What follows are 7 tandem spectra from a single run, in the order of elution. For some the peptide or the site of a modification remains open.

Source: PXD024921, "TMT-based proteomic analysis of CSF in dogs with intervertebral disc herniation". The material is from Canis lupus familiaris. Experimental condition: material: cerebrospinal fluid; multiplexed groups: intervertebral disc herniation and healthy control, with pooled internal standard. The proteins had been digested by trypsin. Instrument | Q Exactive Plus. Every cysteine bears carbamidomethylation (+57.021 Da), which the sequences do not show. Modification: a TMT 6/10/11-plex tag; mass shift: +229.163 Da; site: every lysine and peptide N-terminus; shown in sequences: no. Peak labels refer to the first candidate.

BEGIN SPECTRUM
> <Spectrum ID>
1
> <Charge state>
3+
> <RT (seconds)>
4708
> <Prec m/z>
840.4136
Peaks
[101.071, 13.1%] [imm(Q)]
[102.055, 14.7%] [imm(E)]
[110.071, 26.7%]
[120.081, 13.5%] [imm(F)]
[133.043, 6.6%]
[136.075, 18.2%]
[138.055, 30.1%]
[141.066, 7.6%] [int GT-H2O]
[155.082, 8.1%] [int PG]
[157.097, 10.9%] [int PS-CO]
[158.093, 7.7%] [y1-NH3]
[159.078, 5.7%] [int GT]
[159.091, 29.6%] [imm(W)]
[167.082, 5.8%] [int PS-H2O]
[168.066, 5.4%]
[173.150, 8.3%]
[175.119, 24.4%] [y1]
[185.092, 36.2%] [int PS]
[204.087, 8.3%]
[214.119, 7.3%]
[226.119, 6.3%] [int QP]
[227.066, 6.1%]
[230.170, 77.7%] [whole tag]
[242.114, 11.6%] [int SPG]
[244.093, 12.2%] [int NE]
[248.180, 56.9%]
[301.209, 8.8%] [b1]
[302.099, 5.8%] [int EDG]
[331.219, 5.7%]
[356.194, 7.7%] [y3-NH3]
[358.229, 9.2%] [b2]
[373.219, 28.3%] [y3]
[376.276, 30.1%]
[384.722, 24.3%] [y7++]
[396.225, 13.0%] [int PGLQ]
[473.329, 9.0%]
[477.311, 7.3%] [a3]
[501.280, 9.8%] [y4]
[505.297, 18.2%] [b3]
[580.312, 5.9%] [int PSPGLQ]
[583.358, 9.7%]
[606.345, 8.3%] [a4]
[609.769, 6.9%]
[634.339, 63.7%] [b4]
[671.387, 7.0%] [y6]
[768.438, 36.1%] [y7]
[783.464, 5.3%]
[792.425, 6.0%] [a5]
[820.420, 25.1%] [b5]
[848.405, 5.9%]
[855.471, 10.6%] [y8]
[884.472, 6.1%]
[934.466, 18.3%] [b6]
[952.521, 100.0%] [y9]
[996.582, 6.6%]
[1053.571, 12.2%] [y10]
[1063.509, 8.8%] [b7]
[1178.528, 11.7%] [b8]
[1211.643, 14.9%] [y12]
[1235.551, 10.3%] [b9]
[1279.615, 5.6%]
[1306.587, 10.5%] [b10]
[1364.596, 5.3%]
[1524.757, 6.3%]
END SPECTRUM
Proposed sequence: AGFEWNEDGAGTTPSPGLQPTR selected as M+2, 0.99
Mods: only the fixed ones | Protein's organism: Canis lupus | Order not fixed by the main ion series: G11-T12, G17-L18, P20-T21

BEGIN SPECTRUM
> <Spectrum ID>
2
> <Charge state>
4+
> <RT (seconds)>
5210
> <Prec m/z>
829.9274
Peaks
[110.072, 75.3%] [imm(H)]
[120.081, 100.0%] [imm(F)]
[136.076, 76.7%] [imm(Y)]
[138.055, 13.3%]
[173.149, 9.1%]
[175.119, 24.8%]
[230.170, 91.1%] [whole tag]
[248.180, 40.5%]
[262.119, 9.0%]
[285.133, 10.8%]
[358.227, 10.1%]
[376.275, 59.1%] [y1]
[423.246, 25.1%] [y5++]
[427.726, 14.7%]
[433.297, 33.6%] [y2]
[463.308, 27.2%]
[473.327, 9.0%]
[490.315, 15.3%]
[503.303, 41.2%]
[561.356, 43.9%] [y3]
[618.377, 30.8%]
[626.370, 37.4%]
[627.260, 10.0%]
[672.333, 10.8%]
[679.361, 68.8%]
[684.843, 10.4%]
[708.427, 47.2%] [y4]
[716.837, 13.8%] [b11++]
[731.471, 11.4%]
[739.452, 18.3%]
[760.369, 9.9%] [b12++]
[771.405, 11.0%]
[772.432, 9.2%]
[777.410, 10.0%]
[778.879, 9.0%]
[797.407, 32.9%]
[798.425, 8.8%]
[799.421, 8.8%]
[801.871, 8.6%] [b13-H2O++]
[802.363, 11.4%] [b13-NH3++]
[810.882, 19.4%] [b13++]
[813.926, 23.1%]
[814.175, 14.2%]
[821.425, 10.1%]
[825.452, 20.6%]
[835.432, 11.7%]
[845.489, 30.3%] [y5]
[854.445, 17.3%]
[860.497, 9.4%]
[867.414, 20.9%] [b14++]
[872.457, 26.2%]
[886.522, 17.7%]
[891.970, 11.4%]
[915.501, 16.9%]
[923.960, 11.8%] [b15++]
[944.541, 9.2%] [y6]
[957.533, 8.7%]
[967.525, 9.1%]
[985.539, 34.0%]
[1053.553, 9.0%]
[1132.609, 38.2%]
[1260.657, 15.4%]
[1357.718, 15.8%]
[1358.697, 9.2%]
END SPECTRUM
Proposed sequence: M(ox)DRPMSGISPDSTLLFNTYVHFQGK selected as M+1, 0.50; else MDRPM(ox)SGISPDSTLLFNTYVHFQGK selected as M+1, 0.25; else something unlisted, 0.25
Positional isomers that this scan does not fully resolve.

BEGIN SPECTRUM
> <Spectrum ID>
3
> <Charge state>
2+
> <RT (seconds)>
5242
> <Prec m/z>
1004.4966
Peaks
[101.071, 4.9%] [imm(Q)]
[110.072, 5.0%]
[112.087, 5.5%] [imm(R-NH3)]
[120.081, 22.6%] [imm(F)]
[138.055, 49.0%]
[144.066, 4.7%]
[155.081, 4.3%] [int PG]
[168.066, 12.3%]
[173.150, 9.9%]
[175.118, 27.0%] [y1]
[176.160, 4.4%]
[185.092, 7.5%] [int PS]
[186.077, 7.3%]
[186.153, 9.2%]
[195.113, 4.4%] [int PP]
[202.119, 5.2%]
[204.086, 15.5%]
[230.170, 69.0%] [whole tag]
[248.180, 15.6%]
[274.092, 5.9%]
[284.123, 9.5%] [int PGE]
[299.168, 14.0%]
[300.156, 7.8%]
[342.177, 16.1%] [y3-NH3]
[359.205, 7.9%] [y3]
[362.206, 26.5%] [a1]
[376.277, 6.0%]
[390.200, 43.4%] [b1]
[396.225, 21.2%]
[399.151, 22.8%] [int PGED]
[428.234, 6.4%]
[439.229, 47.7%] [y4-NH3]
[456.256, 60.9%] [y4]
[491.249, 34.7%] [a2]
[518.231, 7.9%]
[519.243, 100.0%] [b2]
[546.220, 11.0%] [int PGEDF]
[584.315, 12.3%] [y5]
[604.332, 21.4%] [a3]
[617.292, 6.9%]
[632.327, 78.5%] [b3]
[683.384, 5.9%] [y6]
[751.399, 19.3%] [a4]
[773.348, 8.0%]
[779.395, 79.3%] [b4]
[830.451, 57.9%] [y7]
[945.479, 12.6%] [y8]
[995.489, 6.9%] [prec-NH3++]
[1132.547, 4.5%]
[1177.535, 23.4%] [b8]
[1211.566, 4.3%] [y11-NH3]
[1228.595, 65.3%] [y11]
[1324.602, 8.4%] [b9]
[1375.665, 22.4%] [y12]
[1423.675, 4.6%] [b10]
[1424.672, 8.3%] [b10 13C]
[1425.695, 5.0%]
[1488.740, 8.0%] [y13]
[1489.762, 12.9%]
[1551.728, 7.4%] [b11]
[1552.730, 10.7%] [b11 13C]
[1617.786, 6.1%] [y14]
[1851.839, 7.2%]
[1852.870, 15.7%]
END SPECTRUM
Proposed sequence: CELFPGEDFVQPPSR selected as M+1, 0.99
Mods: only the fixed ones | Order not fixed by the main ion series: P5-E7, P13-S14

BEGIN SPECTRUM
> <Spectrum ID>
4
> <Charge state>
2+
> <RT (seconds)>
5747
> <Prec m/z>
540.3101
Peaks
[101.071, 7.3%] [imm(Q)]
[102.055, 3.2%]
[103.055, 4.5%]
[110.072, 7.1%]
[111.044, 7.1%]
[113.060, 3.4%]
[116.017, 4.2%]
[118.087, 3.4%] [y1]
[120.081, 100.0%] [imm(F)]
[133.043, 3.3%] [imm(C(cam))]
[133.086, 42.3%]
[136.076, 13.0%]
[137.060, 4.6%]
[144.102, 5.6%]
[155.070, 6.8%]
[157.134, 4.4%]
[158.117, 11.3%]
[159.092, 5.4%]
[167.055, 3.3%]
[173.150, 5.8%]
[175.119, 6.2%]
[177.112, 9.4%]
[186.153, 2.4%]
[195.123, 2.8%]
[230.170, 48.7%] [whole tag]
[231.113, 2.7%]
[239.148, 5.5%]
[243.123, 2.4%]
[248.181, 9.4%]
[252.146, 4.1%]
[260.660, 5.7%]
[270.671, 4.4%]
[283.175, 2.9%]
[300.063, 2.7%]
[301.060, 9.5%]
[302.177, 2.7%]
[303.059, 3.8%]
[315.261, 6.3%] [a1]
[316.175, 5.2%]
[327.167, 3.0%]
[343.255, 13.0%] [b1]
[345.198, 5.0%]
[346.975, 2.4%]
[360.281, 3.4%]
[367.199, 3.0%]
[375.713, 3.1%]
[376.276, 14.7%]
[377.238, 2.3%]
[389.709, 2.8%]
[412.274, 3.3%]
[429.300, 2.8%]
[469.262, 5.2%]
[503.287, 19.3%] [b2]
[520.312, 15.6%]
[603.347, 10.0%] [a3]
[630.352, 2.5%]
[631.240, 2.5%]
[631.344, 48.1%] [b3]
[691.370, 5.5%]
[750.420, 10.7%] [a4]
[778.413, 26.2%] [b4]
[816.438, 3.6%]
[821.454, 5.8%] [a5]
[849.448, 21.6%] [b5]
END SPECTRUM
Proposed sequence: ICQFAIV, 0.98
Mods: only the fixed ones | Protein's organism: Canis lupus | Order not fixed by the main ion series: none

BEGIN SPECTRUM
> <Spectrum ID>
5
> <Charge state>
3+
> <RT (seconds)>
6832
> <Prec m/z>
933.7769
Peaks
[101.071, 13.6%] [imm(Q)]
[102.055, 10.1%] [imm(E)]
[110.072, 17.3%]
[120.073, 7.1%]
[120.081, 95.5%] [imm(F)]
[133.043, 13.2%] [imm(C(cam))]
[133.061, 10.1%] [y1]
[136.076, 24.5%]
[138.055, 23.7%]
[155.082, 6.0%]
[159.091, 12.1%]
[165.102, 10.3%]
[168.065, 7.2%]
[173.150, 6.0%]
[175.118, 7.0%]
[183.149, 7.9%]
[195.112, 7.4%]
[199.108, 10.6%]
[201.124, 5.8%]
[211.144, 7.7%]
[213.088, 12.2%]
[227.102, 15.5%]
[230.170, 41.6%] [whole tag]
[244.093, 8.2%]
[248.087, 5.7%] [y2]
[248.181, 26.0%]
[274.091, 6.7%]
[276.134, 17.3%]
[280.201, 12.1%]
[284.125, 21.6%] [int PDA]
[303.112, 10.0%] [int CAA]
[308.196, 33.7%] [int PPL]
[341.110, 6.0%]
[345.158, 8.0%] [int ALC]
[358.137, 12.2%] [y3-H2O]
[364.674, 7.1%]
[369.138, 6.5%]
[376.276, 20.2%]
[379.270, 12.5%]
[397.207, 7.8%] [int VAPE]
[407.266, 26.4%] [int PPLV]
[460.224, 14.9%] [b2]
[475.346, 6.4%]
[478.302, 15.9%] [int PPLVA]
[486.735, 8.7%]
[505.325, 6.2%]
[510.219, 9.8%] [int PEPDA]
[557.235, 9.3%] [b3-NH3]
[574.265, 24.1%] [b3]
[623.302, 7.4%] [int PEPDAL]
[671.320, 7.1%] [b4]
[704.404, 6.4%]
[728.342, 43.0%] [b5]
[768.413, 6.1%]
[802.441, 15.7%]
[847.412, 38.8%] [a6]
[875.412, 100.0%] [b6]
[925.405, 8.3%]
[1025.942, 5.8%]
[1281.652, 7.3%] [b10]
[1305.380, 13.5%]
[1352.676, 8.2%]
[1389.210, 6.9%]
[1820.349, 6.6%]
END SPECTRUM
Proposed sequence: DDNPGFPPLVAPEPDALCAAFQDN, 0.90
Mods: only the fixed ones | Protein's organism: Canis lupus | Order not fixed by the main ion series: D1-D2, P7-V10, A11-Q22

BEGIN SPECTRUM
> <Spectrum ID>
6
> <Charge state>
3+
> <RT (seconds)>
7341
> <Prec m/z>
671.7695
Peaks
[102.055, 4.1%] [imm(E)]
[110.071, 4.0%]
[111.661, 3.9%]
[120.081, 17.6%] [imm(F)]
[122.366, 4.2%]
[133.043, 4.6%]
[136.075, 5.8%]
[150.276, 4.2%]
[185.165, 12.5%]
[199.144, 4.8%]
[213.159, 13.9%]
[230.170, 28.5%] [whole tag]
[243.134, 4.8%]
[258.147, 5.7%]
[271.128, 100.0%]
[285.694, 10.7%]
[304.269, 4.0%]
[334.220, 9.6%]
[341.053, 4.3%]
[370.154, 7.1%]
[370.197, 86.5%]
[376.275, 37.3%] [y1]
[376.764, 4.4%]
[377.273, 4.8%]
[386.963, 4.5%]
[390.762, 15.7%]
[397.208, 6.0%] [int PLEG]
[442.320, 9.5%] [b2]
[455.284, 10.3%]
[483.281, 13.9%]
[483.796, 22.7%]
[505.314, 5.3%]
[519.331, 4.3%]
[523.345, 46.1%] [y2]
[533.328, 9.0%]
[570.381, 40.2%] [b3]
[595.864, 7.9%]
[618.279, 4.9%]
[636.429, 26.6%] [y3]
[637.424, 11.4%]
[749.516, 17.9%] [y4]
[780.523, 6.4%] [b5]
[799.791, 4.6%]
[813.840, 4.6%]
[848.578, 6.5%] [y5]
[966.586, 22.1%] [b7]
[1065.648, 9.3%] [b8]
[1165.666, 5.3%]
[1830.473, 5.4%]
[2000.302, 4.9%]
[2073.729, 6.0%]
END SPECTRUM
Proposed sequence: VLQPLEGVVVLIFK selected as M+1, 0.99
Mods: only the fixed ones | Order not fixed by the main ion series: V1-L2, P4-L5, E6-G7

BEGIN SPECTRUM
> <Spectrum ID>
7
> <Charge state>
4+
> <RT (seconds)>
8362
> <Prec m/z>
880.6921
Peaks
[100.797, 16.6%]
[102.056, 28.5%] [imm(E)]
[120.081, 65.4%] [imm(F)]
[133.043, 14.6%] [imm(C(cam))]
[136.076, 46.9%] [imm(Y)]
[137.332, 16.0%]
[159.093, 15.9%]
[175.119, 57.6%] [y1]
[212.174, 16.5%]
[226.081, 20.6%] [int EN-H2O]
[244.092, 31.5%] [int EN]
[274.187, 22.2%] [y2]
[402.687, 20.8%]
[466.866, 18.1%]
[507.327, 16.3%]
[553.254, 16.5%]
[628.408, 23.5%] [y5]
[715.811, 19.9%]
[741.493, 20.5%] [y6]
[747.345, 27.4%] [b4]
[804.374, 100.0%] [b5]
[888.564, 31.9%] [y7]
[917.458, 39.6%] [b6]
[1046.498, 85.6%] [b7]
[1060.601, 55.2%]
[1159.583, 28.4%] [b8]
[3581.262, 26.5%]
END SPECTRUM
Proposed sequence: ELCDGLELENEDVYMATTFGDFIQLLVR, 0.90
Mods: only the fixed ones | Order not fixed by the main ion series: E1-D4, E9-D21, Q24-L26